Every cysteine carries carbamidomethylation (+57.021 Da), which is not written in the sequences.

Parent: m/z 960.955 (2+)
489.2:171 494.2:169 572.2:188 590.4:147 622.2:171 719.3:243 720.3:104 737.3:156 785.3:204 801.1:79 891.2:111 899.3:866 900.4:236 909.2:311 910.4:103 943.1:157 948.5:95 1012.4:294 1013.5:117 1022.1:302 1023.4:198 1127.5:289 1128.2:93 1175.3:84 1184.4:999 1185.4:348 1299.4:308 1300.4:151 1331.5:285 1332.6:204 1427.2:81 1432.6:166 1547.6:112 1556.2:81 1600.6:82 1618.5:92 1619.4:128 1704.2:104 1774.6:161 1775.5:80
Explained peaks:
y4	494.2
y5	622.2
y6	785.3
y7	899.3
y8	1012.4
y9	1127.5
y10	1184.4
y11	1331.5
y12	1432.6
y13	1547.6
b4	489.2
b6	737.3
b8	909.2
b11	1299.4
y14-H2O	1600.6
b5-H2O	572.2
b6-H2O	719.3
b8-H2O or y15(2+)	891.2
b6-H2O 13C	720.3
y7 13C	900.4
b8 13C	910.4
y8 13C	1013.5
y10 13C	1185.4
b11 13C	1300.4
y11 13C	1332.6
Plausible peptides:
- (+26.02)-IYADTFGDINYQEFAK: 0.85
- something unlisted: 0.15
PTMs: an acetaldehyde adduct on the N-terminus | Theoretical neutral mass: 1919.8941 Da | Explained intensity: 77% | Bonds covered: 10 of 15 | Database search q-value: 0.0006 | Source protein: 116 kDa U5 small nuclear ribonucleoprotein component (EFTUD2, Q15029) | Protein's organism: Homo sapiens | Precursor neutral mass: 1919.895 Da | Residues whose order the peaks leave open: I1-A3, E13-K16

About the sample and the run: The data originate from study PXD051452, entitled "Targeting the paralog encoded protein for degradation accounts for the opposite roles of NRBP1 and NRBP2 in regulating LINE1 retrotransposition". The sample was prepared from Homo sapiens. Experimental condition: strain: MCF-7; material: cells; extract: immunoprecipitate, in-gel trypsin digest. Enzyme used for proteolysis: trypsin. Fragment m/z values are accurate only to about 0.5.